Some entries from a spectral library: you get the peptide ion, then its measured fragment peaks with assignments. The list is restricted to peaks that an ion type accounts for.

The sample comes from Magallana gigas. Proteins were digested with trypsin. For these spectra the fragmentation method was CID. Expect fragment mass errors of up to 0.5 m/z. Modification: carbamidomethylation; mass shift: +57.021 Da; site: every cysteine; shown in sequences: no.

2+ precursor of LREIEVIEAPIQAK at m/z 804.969
556.30(52.2) [y5], 627.37(43.1) [y6], 641.36(20.3) [b5], 740.31(32.0) [b6], 756.48(18.7) [y7],
795.57(33.1) [parent-18^2], 853.51(26.6) [b7], 869.50(20.5) [y8], 968.56(16.1) [y9], 982.51(82.9) [b8],
983.55(31.2) [b8 M+1], 1053.52(100.0) [b9], 1054.52(47.0) [b9 M+1], 1263.65(36.8) [b11], 1264.65(19.7) [b11 M+1],
1391.75(25.1) [b12], 1392.80(16.6) [b12 M+1], 1462.75(16.0) [b13]
Confidence: very high

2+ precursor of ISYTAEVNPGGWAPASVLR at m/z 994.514
642.40(51.8) [y6], 643.40(4.7) [y6 M+1], 647.33(5.0) [b6-18], 713.41(33.3) [y7], 714.45(7.6) [y7 M+1],
746.38(11.4) [b7-18], 764.38(7.5) [b7], 765.52(4.5) [b7 M+1], 860.39(16.7) [b8-18], 878.42(19.8) [b8],
879.39(4.5) [b8 M+1], 899.53(6.3) [y8], 947.53(4.6) [a9], 956.50(7.9) [y9], 1013.46(7.9) [y10],
1110.55(100.0) [y11], 1111.56(37.5) [y11 M+1], 1224.59(63.5) [y12], 1225.59(23.5) [y12 M+1], 1257.55(5.1) [b12-18],
1275.61(15.4) [b12], 1276.55(5.6) [b12 M+1], 1323.65(15.7) [y13], 1324.77(7.6) [y13 M+1], 1328.60(8.4) [b13-18],
1346.54(22.3) [b13], 1347.59(10.1) [b13 M+1], 1452.70(7.2) [y14]
Confidence: very high